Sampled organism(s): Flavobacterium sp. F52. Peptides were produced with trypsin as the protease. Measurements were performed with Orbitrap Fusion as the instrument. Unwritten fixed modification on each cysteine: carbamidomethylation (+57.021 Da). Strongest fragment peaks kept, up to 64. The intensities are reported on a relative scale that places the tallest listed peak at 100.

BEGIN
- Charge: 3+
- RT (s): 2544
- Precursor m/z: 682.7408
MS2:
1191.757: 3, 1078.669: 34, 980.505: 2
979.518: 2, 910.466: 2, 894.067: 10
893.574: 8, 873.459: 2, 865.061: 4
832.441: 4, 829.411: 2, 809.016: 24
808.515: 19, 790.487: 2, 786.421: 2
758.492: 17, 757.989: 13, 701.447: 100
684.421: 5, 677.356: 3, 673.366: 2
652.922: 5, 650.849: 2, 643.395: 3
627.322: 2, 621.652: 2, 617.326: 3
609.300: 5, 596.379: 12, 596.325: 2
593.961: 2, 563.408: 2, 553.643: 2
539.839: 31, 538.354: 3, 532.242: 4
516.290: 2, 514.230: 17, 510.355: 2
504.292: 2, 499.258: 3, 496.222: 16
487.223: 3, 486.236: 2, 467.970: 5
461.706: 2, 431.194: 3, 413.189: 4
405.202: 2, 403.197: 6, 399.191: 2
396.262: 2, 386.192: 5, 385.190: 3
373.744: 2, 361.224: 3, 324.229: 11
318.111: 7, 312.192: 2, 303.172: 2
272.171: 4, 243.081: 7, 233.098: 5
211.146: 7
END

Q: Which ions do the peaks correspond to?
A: {"1078.669": "y10", "539.839": "y10++", "1191.757": "y11", "596.379": "y11++", "652.922": "y12++", "701.447": "y13++", "757.989": "y14++", "808.515": "y15++", "865.061": "y16++", "893.574": "y17++", "318.111": "b3", "431.194": "b4", "532.242": "b5", "243.081": "b2-H2O", "514.230": "b5-H2O", "233.098": "a2", "403.197": "a4", "312.192": "internal TIP", "324.229": "internal IPI", "396.262": "internal PGIK", "758.492": "y14++ isotope", "809.016": "y15++ isotope"}

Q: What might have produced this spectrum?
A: EMGITIPIIPGIKPIAVQR (prob. 99%)

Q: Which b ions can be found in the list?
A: b3, b4 and b5.